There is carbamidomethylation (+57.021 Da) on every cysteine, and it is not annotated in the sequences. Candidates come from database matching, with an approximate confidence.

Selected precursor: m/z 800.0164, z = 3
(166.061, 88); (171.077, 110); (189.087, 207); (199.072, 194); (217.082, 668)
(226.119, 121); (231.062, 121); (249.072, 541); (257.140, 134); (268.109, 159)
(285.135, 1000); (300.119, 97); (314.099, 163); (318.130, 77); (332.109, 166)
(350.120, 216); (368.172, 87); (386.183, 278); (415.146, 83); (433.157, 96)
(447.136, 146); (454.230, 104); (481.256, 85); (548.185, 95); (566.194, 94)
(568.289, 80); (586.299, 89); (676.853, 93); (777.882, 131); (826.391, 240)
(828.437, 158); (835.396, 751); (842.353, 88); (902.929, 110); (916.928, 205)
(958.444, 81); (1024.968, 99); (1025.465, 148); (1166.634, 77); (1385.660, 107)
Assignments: 189.087 int TD-CO | 199.072 int TD-H2O | 217.082 int TD | 226.119 int PQ | 231.062 y2-H2O | 249.072 y2 | 257.140 a2 | 285.135 b2 | 300.119 int TDT-H2O | 318.130 int TDT | 332.109 y3-H2O | 350.120 y3 | 368.172 b3-H2O | 386.183 b3 | 433.157 int TDTD | 447.136 y4-H2O | 454.230 int PQID | 481.256 b4-H2O | 548.185 y5-H2O | 566.194 y5 | 568.289 b5-H2O | 586.299 b5 | 676.853 b13²⁺ | 777.882 b15²⁺ | 826.391 b16-H2O²⁺ | 828.437 b8 | 835.396 b16²⁺ | 916.928 b17²⁺ | 958.444 b18-H2O²⁺ | 1024.968 b19²⁺ | 1025.465 b19²⁺ isotope | 1166.634 b11
Peptide: FHTLSGGKPQIDASDDYTDTDD
Certainty: 99%
Lower-ranked matches: none
Mods: none
Chemical formula: C101H148N26O42
Theoretical neutral mass: 2397.0244 Da
Source protein: Macrodomain Ori protein (GPY51_10090, A0A6L9JJ50)
Location: 91-112
Organism: Photorhabdus laumondii
Observed mass: 2397.027 Da

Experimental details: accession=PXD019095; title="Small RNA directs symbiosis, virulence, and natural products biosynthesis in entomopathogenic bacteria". Derived from Photorhabdus laumondii. The proteins had been digested by trypsin. Instrument for these spectra: Q Exactive.